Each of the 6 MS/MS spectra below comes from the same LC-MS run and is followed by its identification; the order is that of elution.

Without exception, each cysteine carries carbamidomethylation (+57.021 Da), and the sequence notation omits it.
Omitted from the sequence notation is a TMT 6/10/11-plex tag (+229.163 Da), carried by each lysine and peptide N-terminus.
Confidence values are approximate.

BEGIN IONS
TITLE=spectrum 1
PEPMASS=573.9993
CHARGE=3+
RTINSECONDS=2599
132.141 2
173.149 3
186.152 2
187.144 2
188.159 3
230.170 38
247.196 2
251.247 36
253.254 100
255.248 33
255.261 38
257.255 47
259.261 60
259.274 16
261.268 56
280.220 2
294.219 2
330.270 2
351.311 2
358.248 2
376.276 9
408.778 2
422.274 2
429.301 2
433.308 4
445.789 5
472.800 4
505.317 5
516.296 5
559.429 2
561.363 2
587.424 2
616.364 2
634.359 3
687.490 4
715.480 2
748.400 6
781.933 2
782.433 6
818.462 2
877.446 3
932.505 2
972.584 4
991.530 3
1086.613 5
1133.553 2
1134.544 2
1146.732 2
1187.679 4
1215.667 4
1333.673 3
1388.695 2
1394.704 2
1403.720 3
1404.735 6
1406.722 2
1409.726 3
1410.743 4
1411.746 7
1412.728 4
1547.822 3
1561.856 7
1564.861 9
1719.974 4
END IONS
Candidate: KQQENEEK
How sure: strong, 90%
Error: -0.6 ppm
Cleavages seen: 7 of 7
Protein's organism: Mytilus galloprovincialis
Fragment matches: 230.17 is whole tag, 294.22 is b1 2+, 358.25 is b2 2+, 376.28 is y1, 422.27 is b3 2+, 505.32 is y2, 559.43 is a1, 587.42 is b1, 634.36 is y3, 687.49 is a2, 715.48 is b2, 748.40 is y4, 877.45 is y5, 972.58 is b4, 1086.61 is b5, 1133.55 is y7, 1187.68 is a6, 1215.67 is b6, 1719.97 is parent

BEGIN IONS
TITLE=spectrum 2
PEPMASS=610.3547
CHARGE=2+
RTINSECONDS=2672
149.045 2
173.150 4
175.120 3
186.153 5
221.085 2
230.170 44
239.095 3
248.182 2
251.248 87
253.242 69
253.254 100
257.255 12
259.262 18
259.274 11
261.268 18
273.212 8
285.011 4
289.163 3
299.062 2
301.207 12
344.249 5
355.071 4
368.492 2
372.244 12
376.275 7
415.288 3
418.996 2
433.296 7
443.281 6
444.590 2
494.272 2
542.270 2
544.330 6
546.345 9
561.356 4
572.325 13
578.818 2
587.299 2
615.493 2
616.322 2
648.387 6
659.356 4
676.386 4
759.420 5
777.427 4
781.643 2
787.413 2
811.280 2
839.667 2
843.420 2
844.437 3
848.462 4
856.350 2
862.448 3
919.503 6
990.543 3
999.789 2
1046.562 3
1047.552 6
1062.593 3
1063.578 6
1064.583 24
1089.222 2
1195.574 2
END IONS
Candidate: AAAESQGK
How sure: very strong, 99%
Error: -2.1 ppm
Cleavages seen: 7 of 7
Protein's organism: Mytilus galloprovincialis
Fragment matches: 230.17 is whole tag, 273.21 is a1, 301.21 is b1, 344.25 is a2, 372.24 is b2, 376.28 is y1, 415.29 is a3, 433.30 is y2, 443.28 is b3, 544.33 is y3-NH3, 561.36 is y3, 572.33 is b4, 648.39 is y4, 659.36 is b5, 759.42 is y5-H2O, 777.43 is y5, 787.41 is b6, 844.44 is b7, 848.46 is y6, 919.50 is y7

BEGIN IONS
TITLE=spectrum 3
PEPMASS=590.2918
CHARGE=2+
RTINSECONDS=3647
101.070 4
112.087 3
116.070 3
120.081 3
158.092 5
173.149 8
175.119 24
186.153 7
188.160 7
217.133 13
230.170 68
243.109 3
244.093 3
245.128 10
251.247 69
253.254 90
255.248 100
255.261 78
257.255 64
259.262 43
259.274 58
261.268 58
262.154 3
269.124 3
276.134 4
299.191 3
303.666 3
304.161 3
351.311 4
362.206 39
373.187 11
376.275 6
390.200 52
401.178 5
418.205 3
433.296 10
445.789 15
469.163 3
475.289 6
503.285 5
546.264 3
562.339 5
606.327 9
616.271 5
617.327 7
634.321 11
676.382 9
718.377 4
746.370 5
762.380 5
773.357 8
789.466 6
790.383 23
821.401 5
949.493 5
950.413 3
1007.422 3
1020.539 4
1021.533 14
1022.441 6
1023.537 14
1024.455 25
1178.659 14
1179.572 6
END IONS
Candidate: CPFQNER
How sure: very strong, 99%
Error: -1.3 ppm
Cleavages seen: 5 of 6
Protein's organism: Mytilus galloprovincialis
Fragment matches: 101.07 is Q immonium, 112.09 is R-NH3 immonium, 120.08 is F immonium, 158.09 is y1-NH3, 175.12 is y1, 230.17 is whole tag, 304.16 is y2, 362.21 is a1, 390.20 is b1, 401.18 is y3-NH3, 418.21 is y3, 546.26 is y4, 606.33 is a3, 634.32 is b3, 762.38 is b4, 773.36 is y6-NH3, 790.38 is y6, 1179.57 is parent

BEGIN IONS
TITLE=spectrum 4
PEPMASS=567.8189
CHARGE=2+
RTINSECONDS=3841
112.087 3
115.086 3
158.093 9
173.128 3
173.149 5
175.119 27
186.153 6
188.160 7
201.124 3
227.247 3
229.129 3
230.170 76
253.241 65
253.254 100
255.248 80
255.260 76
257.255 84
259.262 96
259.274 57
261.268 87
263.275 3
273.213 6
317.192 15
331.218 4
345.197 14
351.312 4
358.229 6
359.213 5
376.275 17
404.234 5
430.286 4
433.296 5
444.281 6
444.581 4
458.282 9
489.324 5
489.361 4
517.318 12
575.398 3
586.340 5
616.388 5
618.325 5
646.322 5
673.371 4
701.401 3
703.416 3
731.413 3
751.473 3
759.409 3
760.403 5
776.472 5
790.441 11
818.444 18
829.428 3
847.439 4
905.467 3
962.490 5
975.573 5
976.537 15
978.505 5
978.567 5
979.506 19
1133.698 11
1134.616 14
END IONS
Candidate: SSIVSDAAR
How sure: strong, 90%
Error: -1.0 ppm
Cleavages seen: 6 of 8
Fragment matches: 112.09 is R-NH3 immonium, 158.09 is y1-NH3, 175.12 is y1, 229.13 is y2-NH3, 230.17 is whole tag, 317.19 is y3, 404.23 is b2, 489.32 is a3, 517.32 is b3, 616.39 is b4, 618.33 is y6, 703.42 is b5, 731.41 is y7, 818.44 is b6

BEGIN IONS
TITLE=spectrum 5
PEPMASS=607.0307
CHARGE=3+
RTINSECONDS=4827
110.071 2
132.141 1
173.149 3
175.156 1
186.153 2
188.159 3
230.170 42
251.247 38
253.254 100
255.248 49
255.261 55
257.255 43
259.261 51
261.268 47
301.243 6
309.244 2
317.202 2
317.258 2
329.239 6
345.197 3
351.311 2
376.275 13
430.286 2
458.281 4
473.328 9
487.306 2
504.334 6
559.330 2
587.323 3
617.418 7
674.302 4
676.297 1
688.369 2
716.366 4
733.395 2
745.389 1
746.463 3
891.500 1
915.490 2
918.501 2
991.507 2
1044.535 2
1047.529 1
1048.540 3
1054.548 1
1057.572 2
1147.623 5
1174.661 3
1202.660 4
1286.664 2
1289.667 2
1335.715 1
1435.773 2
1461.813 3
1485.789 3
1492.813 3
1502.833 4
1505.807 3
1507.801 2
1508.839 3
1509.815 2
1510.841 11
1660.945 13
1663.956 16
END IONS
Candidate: VEEEKELQK
How sure: strong, 90%
Error: -0.2 ppm
Cleavages seen: 8 of 8
Protein's organism: Mytilus galloprovincialis
Fragment matches: 230.17 is whole tag, 301.24 is a1, 329.24 is b1, 376.28 is y1, 430.29 is a2, 458.28 is b2, 487.31 is y2-NH3, 504.33 is y2, 559.33 is a3, 587.32 is b3, 617.42 is y3, 688.37 is a4, 716.37 is b4, 746.46 is y4, 1202.66 is b6

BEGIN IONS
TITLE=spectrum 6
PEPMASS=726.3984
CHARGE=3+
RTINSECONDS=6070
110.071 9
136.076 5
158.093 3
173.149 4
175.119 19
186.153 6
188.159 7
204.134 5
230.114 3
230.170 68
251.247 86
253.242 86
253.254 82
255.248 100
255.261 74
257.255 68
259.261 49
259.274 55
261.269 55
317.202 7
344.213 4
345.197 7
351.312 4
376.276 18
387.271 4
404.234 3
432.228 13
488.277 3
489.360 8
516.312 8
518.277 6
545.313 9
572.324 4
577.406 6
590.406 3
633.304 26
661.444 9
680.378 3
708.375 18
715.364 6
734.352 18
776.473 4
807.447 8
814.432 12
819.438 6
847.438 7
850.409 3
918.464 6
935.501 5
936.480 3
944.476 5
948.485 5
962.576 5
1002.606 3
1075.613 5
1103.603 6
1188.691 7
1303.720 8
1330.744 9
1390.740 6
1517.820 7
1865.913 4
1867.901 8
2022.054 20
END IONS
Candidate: SSNDTIAQEKEEVLR
How sure: strong, 90%
Error: -0.3 ppm
Cleavages seen: 11 of 14
Protein's organism: Mytilus galloprovincialis
Fragment matches: 158.09 is y1-NH3, 175.12 is y1, 230.17 is whole tag, 317.20 is b1, 387.27 is y3, 404.23 is b2, 516.31 is y4, 518.28 is b3, 633.30 is b4, 734.35 is b5, 819.44 is a6, 847.44 is b6, 918.46 is b7, 1002.61 is y6, 1330.74 is y9
Probably mixed in: SDGKEQLSVDATLK [z=3] - 376.28 is y1, 432.23 is b2, 489.36 is y2, 590.41 is y3, 661.44 is y4, 776.47 is y5, 962.58 is y7, 1103.60 is b6, 1303.72 is b8, 1517.82 is b10

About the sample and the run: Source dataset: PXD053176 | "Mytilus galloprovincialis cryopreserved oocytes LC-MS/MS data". The sample originates from Mytilus galloprovincialis. Experimental condition: material: oocytes; multiplexed conditions: seawater control, DMSO 1.5 M, ethylene glycol 1.5 M, each cryoprotectant with flash freezing or monitored slow freezing; fraction: 3. Digestion protease: trypsin. The measurements were made on LTQ Orbitrap Elite.